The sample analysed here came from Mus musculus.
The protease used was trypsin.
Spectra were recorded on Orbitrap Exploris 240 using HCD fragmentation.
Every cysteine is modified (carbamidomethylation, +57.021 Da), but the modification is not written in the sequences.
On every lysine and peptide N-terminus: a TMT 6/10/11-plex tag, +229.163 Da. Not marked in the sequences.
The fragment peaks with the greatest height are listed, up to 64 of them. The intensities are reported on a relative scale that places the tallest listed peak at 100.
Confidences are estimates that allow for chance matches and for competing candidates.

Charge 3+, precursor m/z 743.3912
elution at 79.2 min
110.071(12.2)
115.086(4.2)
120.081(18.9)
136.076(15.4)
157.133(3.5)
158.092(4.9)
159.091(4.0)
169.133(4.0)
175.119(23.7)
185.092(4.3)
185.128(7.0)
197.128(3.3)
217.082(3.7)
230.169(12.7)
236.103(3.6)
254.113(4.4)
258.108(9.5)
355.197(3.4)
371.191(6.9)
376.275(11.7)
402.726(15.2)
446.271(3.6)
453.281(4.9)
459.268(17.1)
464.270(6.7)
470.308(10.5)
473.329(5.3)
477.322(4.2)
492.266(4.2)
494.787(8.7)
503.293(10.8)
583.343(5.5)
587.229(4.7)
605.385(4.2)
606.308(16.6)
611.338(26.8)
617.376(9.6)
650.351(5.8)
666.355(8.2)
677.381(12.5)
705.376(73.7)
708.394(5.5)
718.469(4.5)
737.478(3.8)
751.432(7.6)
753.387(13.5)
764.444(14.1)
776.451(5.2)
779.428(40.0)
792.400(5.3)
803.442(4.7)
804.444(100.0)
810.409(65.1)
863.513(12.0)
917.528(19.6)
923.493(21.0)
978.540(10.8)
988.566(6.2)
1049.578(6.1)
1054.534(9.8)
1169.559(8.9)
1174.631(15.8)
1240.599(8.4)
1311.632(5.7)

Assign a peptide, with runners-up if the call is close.
FDGGVVIAADMLGSYGSLAR (prob. 0.99)

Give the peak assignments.
175.119 = y1, 446.271 = y4, 503.293 = y5, 666.355 = y6, 753.387 = y7, 810.409 = y8, 923.493 = y9, 1054.534 = y10, 1169.559 = y11, 1240.599 = y12, 1311.632 = y13, 492.266 = b2, 606.308 = b4, 705.376 = b5, 804.444 = b6, 917.528 = b7, 988.566 = b8, 1174.631 = b10, 158.092 = y1-NH3, 792.400 = y8-H2O, 464.270 = a2, 677.381 = a5, 776.451 = a6, 157.133 = int. IA-CO, 185.128 = int. IA, 258.108 = int. AAD, 371.191 = int. IAAD, 120.081 = imm. F, 136.076 = imm. Y, 230.169 = tag ion

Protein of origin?
Proteasome subunit beta type-4 (Psmb4, P99026), residues 61 to 80.

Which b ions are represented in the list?
b2, b4, b5, b6, b7, b8 and b10.

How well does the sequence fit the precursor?
The deviation from the calculated m/z of 743.3909 is +0.3 ppm.

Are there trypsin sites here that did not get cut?
It has none.